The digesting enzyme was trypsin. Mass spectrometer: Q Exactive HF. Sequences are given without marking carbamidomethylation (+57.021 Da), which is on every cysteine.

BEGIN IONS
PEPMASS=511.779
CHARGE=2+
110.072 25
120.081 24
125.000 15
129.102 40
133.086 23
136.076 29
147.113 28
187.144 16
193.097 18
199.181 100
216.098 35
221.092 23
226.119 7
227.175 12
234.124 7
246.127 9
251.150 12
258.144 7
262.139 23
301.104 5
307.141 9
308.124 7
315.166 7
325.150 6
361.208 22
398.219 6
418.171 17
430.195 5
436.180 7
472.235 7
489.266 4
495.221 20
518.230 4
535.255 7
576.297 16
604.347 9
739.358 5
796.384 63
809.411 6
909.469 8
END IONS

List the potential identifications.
{"IIGYSQVDK": "99%"}

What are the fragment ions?
129.102 [y1-H2O] | 136.076 [Imm-Y] | 147.113 [y1] | 193.097 [GY-CO internal] | 199.181 [a2] | 216.098 [SQ internal] | 221.092 [GY internal] | 227.175 [b2] | 262.139 [y2] | 308.124 [GYS internal] | 315.166 [SQV internal] | 361.208 [y3] | 430.195 [SQVD internal] | 436.180 [GYSQ internal] | 472.235 [y4-NH3] | 489.266 [y4] | 576.297 [y5] | 739.358 [y6] | 796.384 [y7] | 909.469 [y8]